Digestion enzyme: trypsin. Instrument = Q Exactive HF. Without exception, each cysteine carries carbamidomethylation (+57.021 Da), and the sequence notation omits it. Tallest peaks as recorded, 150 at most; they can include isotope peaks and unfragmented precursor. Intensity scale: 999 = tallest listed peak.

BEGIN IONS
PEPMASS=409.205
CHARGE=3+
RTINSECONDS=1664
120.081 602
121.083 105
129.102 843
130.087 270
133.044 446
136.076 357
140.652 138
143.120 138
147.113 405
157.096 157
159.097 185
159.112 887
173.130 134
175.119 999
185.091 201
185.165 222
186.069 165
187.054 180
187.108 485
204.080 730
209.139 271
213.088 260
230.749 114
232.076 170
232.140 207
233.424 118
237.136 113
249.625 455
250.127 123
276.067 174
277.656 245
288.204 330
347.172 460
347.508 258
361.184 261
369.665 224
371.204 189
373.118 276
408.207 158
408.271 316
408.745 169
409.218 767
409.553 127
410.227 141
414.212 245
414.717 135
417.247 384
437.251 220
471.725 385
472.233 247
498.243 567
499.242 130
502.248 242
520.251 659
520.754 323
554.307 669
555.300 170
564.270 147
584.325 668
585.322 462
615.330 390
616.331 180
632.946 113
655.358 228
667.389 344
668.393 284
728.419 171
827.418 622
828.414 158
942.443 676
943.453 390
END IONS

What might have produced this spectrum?
VSPDCLHELR (confidence 99%)

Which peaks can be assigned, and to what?
175.119 y1, 159.112 a2, 942.443 y7, 554.307 y4, 520.251 y8++, 827.418 y6, 187.108 b2, 347.172 y8+++, 133.044 immonium C(cam), 943.453 y7 13C, 471.725 y7++, 417.247 y3, 667.389 y5, 288.204 y2, 520.754 y8++ 13C, 668.393 y5 13C, 373.118 int PDC, 347.508 y8+++ 13C, 277.656 y4++, 414.212 y6++, 414.717 y6++ 13C